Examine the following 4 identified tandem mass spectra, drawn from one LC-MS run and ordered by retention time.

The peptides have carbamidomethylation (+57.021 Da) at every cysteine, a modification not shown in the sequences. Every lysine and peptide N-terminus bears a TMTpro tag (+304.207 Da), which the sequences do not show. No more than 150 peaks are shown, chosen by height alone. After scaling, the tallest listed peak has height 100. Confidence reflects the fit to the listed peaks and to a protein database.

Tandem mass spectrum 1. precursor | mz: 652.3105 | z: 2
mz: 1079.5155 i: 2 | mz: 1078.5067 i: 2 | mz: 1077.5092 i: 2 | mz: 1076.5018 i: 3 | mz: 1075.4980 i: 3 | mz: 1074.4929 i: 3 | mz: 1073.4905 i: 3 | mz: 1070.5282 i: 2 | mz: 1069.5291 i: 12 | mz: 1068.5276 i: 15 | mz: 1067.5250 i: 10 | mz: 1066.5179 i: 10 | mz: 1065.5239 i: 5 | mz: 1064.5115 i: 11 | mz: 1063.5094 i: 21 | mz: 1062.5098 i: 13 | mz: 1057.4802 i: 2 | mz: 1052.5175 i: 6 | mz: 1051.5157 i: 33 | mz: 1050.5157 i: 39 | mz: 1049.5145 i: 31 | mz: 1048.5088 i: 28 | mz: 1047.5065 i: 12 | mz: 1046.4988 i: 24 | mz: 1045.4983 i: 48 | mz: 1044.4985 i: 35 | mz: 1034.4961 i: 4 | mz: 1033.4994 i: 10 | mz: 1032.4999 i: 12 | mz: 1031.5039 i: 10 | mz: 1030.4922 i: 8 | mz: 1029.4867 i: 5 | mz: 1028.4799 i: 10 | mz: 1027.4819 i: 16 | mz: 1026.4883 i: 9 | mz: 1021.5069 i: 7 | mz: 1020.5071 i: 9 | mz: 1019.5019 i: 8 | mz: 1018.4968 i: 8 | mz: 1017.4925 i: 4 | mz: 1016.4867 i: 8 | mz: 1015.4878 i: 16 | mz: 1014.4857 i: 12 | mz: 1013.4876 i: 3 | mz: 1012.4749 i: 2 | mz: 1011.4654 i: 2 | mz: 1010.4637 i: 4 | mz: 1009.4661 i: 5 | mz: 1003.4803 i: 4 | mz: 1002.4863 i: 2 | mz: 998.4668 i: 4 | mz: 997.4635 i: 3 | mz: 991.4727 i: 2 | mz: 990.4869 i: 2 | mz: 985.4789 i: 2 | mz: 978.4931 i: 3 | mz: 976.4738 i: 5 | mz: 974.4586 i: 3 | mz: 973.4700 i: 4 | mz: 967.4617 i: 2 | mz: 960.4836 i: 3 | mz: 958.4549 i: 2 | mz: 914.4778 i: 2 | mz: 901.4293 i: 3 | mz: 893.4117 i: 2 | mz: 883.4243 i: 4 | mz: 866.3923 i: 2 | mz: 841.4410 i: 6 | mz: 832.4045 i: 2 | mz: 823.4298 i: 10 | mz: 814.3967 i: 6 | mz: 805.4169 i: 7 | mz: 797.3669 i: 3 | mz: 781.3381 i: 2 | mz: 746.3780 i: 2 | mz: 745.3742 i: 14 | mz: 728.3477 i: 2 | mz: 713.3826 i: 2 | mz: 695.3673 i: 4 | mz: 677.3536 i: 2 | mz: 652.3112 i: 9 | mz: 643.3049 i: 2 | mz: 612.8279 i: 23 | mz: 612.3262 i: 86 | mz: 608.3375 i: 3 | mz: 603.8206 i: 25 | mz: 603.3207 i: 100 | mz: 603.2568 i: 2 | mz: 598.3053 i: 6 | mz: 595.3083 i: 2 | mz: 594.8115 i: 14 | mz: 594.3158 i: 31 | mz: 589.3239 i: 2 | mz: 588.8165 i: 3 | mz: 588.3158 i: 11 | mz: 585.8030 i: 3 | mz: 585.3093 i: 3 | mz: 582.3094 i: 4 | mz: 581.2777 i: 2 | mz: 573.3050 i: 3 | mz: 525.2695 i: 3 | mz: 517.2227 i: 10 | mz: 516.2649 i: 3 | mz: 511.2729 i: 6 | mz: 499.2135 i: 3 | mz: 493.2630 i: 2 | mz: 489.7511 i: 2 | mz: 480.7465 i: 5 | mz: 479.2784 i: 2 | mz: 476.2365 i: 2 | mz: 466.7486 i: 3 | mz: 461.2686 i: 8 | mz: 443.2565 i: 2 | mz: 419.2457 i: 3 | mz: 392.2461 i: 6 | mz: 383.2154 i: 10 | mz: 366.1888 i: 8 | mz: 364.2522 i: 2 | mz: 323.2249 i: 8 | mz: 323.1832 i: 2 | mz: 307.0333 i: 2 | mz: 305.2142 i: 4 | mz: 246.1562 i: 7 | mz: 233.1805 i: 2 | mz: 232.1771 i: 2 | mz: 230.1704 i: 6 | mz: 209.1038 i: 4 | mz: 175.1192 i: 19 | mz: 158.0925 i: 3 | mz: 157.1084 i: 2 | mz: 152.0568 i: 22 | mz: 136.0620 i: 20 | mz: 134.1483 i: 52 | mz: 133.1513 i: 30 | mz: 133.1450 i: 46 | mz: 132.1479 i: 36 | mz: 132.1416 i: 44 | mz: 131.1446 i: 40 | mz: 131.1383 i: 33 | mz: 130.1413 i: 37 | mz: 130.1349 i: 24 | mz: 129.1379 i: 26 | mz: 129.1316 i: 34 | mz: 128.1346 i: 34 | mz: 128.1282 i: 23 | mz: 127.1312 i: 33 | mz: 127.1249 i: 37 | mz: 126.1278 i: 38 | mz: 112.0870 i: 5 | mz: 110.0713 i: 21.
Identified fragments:
175.1192,y1
246.1562,y2
383.2154,y3
511.2729,y4
598.3053,y5
745.3742,y6
392.2461,b1
157.1084,y1-18
158.0925,y1-17
366.1888,y3-17
493.2630,y4-18
581.2777,y5-17
728.3477,y6-17
814.3967,y7-98
461.2686,b2-98
608.3375,b3-98
695.3673,b4-98
823.4298,b5-98
960.4836,b6-98
480.7465,b6-98^2
516.2649,b7-98^2
364.2522,a1
603.3207,parent-98^2
643.3049,parent-18^2
652.3112,parent^2
110.0713,H immonium
112.0870,R-17 immonium
305.2142,whole tag
126.1278,tag reporter
127.1249,tag reporter
127.1312,tag reporter
128.1282,tag reporter
128.1346,tag reporter
129.1316,tag reporter
129.1379,tag reporter
130.1349,tag reporter
130.1413,tag reporter
131.1383,tag reporter
131.1446,tag reporter
132.1416,tag reporter
132.1479,tag reporter
133.1450,tag reporter
133.1513,tag reporter
134.1483,tag reporter
603.8206,parent-98^2 M+1
746.3780,y6 M+1
Likeliest peptide: SS[Phospho]FSQHAR (fairly confident, 85%); else S[Phospho]SFSQHAR (doubtful, 10%)
The doubt is over which residue is modified.
Intensity explained: 49%

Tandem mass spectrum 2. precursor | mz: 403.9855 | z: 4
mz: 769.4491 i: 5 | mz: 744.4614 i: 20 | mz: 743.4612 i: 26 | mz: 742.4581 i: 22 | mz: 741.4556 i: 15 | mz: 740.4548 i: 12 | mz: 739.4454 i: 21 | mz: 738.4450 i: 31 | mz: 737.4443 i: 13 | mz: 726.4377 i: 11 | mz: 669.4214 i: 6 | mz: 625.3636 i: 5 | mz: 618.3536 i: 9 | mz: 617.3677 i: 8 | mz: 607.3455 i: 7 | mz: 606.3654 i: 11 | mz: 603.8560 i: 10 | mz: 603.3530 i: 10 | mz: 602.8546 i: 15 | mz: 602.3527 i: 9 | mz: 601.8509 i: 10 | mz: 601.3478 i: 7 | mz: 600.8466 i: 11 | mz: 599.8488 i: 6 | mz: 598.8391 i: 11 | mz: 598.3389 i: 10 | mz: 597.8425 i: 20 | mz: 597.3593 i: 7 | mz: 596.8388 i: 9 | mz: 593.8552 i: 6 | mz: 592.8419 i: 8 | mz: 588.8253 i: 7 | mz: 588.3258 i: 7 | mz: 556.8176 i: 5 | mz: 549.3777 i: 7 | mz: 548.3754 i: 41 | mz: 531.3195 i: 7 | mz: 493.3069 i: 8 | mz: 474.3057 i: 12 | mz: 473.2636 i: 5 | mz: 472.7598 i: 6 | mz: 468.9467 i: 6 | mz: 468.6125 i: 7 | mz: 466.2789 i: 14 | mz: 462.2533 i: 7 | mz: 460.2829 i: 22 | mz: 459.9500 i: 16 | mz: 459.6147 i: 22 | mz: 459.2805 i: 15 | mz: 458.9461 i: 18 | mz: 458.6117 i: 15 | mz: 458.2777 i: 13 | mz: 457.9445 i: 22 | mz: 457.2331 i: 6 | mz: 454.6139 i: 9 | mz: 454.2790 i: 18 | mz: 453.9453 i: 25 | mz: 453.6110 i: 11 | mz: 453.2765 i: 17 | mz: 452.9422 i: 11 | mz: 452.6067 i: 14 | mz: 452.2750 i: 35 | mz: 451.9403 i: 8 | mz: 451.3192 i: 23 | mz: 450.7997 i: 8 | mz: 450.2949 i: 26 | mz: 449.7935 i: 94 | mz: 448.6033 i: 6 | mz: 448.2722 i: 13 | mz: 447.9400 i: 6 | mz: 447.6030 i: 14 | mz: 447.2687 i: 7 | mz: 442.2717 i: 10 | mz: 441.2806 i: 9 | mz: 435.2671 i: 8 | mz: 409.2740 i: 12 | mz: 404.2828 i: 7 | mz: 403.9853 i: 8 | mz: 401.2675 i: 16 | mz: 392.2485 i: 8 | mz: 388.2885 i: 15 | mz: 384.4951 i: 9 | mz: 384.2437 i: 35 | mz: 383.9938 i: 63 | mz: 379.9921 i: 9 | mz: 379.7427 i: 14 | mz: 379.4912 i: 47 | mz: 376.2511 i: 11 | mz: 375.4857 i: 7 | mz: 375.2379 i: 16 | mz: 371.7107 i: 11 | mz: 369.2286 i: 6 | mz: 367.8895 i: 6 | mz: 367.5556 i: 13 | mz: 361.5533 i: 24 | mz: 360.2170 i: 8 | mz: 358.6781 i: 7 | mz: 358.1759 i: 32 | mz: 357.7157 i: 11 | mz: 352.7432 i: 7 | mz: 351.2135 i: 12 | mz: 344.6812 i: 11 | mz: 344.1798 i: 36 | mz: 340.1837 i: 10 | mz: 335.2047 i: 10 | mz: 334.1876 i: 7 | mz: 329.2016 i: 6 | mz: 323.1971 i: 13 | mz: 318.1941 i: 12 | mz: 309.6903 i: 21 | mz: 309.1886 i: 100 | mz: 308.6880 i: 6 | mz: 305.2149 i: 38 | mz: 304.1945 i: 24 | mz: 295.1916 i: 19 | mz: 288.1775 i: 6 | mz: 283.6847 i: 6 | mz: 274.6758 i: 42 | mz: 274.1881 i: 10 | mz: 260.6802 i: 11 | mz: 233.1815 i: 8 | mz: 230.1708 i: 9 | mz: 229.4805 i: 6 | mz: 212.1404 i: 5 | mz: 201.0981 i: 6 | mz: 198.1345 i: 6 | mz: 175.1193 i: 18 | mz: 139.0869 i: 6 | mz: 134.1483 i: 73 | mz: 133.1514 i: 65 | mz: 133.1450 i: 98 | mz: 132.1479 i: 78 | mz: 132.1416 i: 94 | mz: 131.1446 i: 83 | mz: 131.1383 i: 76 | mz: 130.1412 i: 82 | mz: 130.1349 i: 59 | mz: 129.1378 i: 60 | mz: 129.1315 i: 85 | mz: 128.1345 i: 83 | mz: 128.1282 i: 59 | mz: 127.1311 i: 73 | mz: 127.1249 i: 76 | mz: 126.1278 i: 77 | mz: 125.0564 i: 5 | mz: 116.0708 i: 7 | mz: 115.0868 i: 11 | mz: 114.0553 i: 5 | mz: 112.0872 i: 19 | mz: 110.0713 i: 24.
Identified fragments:
451.3192,y1
548.3754,y2
352.7432,y3^2
401.2675,y4^2
449.7935,y5^2
392.2485,b1
274.6758,b2^2
358.1759,b3^2
441.2806,y5-17^2
531.3195,b2-17
617.3677,b3-98
309.1886,b3-98^2
357.7157,b4-98^2
379.4912,parent-98^4
403.9853,parent^4
351.2135,internal PPR
112.0872,R-17 immonium
305.2149,whole tag
126.1278,tag reporter
127.1249,tag reporter
127.1311,tag reporter
128.1282,tag reporter
128.1345,tag reporter
129.1315,tag reporter
129.1378,tag reporter
130.1349,tag reporter
130.1412,tag reporter
131.1383,tag reporter
131.1446,tag reporter
132.1416,tag reporter
132.1479,tag reporter
133.1450,tag reporter
133.1514,tag reporter
134.1483,tag reporter
309.6903,b3-98^2 M+1
358.6781,b3^2 M+1
379.7427,parent-98^4 M+1
379.9921,parent-98^4 M+2
450.2949,y5^2 M+1
450.7997,y5^2 M+2
549.3777,y2 M+1
Likeliest peptide: SRS[Phospho]PPRPK (confident, 99%)
Intensity explained: 57%; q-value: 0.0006

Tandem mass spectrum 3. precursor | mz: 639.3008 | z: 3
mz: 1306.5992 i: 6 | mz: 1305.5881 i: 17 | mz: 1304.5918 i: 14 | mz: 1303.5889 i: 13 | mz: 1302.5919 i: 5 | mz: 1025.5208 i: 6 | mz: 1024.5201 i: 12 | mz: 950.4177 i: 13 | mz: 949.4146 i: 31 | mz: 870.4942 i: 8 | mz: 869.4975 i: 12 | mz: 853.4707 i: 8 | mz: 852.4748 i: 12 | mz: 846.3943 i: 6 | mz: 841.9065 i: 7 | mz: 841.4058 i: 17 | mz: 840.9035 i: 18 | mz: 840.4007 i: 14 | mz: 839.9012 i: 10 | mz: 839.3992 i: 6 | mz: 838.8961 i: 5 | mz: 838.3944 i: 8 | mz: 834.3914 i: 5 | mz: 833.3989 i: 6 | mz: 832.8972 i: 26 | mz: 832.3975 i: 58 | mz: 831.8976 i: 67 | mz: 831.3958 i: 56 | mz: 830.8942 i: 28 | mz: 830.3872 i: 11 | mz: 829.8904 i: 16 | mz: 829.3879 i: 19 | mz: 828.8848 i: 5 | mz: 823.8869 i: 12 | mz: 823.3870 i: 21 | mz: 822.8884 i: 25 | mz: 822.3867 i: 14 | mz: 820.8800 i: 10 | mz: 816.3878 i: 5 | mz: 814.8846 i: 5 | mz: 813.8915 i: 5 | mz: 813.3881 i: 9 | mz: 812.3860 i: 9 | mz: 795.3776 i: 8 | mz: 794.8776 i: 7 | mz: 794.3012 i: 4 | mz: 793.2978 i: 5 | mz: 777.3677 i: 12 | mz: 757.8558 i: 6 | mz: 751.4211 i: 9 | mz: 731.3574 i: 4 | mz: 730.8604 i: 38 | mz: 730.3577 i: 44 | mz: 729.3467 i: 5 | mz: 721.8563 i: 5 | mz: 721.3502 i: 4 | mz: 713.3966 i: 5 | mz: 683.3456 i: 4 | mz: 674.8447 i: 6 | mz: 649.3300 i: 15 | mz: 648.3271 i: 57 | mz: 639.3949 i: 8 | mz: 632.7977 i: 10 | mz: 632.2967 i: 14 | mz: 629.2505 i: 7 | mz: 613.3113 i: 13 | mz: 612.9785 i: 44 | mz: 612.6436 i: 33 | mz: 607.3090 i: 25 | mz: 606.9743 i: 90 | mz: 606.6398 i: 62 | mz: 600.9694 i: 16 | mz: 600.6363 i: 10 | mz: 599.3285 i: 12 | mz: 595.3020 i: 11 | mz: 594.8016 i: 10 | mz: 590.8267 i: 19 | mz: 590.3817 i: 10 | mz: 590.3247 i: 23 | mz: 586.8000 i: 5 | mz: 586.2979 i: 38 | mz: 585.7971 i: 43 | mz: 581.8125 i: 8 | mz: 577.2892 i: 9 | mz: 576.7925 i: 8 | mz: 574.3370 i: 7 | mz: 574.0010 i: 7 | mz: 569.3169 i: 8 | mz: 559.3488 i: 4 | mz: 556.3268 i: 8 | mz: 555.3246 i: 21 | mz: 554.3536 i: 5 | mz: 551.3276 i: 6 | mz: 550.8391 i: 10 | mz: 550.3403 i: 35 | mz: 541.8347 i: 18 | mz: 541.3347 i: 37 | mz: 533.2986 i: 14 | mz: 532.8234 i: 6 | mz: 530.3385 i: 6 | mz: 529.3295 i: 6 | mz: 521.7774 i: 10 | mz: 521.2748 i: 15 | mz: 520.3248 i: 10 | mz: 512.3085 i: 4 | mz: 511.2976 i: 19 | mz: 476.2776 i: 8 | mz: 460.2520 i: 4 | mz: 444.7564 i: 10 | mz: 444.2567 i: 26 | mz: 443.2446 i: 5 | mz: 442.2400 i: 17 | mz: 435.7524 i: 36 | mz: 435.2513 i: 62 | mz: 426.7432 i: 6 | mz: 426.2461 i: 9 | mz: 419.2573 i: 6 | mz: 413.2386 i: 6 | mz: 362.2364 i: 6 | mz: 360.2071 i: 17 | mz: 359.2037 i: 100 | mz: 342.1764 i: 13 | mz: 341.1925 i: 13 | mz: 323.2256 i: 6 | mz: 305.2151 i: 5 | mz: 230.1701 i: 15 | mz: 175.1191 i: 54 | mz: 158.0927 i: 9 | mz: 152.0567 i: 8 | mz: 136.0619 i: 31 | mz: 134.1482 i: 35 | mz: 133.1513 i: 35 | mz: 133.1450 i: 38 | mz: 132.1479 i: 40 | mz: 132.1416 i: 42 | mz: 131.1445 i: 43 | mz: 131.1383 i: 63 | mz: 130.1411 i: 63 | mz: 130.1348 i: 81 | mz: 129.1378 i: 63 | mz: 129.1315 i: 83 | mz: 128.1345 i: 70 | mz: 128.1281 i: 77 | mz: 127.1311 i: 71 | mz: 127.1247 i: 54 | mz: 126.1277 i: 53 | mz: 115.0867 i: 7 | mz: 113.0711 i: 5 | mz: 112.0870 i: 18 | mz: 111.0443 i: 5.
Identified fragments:
175.1191,y1
359.2037,y3
362.2364,b1
419.2573,b2
476.2776,b3
533.2986,b4
648.3271,b5
777.3677,b6
834.3914,b7
949.4146,b8
632.2967,b11^2
158.0927,y1-17
341.1925,y3-18
342.1764,y3-17
442.2400,y4-98
555.3246,y5-98
869.4975,y8-98
435.2513,y8-98^2
521.2748,y10-98^2
585.7971,y11-98^2
816.3878,b7-18
730.3577,b13-98^2
606.6398,parent-98^3
112.0870,R-17 immonium
305.2151,whole tag
126.1277,tag reporter
127.1247,tag reporter
127.1311,tag reporter
128.1281,tag reporter
128.1345,tag reporter
129.1315,tag reporter
129.1378,tag reporter
130.1348,tag reporter
130.1411,tag reporter
131.1383,tag reporter
131.1445,tag reporter
132.1416,tag reporter
132.1479,tag reporter
133.1450,tag reporter
133.1513,tag reporter
134.1482,tag reporter
360.2071,y3 M+1
435.7524,y8-98^2 M+1
443.2446,y4-98 M+1
521.7774,y10-98^2 M+1
556.3268,y5-98 M+1
586.2979,y11-98^2 M+1
586.8000,y11-98^2 M+2
606.9743,parent-98^3 M+1
607.3090,parent-98^3 M+2
632.7977,b11^2 M+1
649.3300,b5 M+1
730.8604,b13-98^2 M+1
731.3574,b13-98^2 M+2
870.4942,y8-98 M+1
950.4177,b8 M+1
Likeliest peptide: GGGGDEGDTGRLT[Phospho]PSR (confident, 98%)
Intensity explained: 61%; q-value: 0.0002

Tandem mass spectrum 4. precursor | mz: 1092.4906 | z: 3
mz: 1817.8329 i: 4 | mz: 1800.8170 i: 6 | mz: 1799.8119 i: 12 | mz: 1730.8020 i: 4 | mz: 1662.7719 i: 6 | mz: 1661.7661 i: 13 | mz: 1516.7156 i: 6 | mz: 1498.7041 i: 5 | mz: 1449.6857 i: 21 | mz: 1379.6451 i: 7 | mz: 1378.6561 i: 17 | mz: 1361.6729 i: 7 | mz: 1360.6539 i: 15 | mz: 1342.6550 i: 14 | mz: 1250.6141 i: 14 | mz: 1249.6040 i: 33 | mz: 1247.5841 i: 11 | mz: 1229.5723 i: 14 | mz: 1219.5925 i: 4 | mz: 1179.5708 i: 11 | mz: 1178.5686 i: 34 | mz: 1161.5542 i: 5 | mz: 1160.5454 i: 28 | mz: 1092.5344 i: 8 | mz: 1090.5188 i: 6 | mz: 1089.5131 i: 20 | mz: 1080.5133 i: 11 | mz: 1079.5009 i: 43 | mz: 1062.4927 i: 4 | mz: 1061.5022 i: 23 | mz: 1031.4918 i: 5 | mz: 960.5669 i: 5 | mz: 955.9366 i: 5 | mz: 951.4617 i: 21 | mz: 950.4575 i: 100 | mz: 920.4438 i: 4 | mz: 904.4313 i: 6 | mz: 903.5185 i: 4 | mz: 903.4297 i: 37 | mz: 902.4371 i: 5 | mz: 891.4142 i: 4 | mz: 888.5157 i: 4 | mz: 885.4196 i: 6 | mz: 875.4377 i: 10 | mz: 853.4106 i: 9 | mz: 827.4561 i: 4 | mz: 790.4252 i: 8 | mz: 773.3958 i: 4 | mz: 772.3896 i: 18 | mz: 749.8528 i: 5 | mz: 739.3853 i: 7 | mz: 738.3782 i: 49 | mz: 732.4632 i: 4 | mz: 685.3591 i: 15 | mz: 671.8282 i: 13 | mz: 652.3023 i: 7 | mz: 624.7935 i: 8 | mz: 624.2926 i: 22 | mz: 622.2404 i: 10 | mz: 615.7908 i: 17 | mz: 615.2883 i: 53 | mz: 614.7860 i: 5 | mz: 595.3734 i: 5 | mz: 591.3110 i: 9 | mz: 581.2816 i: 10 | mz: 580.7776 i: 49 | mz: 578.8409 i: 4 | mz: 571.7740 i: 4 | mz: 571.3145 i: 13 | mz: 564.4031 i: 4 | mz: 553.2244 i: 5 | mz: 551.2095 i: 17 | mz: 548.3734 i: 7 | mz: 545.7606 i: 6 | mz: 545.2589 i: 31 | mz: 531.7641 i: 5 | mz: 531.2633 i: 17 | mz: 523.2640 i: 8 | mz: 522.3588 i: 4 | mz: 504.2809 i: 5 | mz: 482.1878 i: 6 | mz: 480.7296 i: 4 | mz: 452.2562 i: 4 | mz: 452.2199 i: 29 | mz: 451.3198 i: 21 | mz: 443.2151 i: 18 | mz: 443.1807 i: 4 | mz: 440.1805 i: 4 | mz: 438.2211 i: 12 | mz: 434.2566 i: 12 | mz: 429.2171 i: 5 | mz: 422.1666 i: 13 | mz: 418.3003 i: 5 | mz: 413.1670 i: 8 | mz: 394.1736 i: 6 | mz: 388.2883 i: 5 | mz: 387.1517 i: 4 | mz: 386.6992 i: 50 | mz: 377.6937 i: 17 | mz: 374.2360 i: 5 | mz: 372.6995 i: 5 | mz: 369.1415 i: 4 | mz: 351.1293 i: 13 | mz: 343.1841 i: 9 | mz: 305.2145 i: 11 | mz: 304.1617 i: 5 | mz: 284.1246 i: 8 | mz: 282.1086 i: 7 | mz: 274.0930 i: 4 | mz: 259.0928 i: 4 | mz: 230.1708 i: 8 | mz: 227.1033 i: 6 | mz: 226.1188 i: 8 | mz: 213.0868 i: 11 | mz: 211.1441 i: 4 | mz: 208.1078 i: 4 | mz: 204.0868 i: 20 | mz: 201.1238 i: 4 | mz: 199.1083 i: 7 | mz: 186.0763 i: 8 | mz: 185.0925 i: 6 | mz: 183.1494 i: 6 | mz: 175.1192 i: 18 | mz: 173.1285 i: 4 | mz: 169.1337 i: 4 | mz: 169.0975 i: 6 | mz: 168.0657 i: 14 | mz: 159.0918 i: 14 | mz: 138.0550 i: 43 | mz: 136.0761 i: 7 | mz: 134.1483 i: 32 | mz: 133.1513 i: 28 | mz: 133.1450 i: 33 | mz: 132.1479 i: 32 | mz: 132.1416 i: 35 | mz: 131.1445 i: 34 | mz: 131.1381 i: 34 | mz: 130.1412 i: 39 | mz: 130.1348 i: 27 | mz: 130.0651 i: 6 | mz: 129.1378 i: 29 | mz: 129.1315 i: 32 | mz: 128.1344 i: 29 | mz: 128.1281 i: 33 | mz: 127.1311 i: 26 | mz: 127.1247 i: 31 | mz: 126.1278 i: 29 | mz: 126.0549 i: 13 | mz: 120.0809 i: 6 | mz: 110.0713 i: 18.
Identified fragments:
175.1192,y1
304.1617,y2
504.2809,y4
591.3110,y5
738.3782,y6
853.4106,y7
950.4575,y8
1079.5009,y9
1178.5686,y10
1249.6040,y11
1378.6561,y12
1449.6857,y13
1661.7661,y15
434.2566,b1
571.3145,b2
685.3591,b3
343.1841,b3^2
772.3896,b4
386.6992,b4^2
903.4297,b5
452.2199,b5^2
1089.5131,b6
545.2589,b6^2
1160.5454,b7
580.7776,b7^2
1247.5841,b8
624.2926,b8^2
1360.6539,b9
1730.8020,y16-98
1817.8329,y17-98
377.6937,b4-18^2
885.4196,b5-18
443.2151,b5-18^2
571.7740,b7-18^2
1229.5723,b8-18
615.2883,b8-18^2
1342.6550,b9-18
671.8282,b9-18^2
1516.7156,b11-98
875.4377,a5
1219.5925,a8
173.1285,internal SL-28
185.0925,internal PD-28
199.1083,internal EP-28
201.1238,internal SL
213.0868,internal PD
227.1033,internal EP
284.1246,internal PDA
387.1517,internal DAEA
413.1670,internal PDAE
110.0713,H immonium
120.0809,F immonium
159.0918,W immonium
305.2145,whole tag
126.1278,tag reporter
127.1247,tag reporter
127.1311,tag reporter
128.1281,tag reporter
128.1344,tag reporter
129.1315,tag reporter
129.1378,tag reporter
130.1348,tag reporter
130.1412,tag reporter
131.1381,tag reporter
131.1445,tag reporter
132.1416,tag reporter
132.1479,tag reporter
133.1450,tag reporter
133.1513,tag reporter
134.1483,tag reporter
545.7606,b6^2 M+1
581.2816,b7^2 M+1
615.7908,b8-18^2 M+1
624.7935,b8^2 M+1
739.3853,y6 M+1
773.3958,b4 M+1
904.4313,b5 M+1
951.4617,y8 M+1
1080.5133,y9 M+1
1090.5188,b6 M+1
1161.5542,b7 M+1
1179.5708,y10 M+1
1250.6141,y11 M+1
1662.7719,y15 M+1
Likeliest peptide: EHNSMWASLSS[Phospho]PDAEAVEPDFSSIER (fairly confident, 85%); else EHNSMWASLS[Phospho]SPDAEAVEPDFSSIER (doubtful, 10%)
The doubt is over which residue is modified.
Intensity explained: 76%

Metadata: This one is from Homo sapiens. The study asks how 3D spheroid culture, which mimics malignant peritoneal effusion, changes the proteome and phosphoproteome of high grade endometrial carcinoma cells, and whether the kinase MAPK14 (p38a) is needed for these changes. Wild type and MAPK14 knockout HEC-50B cells were grown as 2D monolayers or 3D spheroids for 12 days in biological triplicate, then TMTpro 16plex labelled and pooled. These runs are the phosphopeptide-enriched fractions of the pooled plex. The sample: strain: HEC-50B; material: cells; time: 12 days culture; extract: phosphopeptides (Fe-NTA enrichment); mixed conditions: wild type and MAPK14 knockout, 2D monolayer and 3D spheroid; fraction: 3. The sample was digested using trypsin. Spectra from Orbitrap Exploris 480, fragmentation method HCD.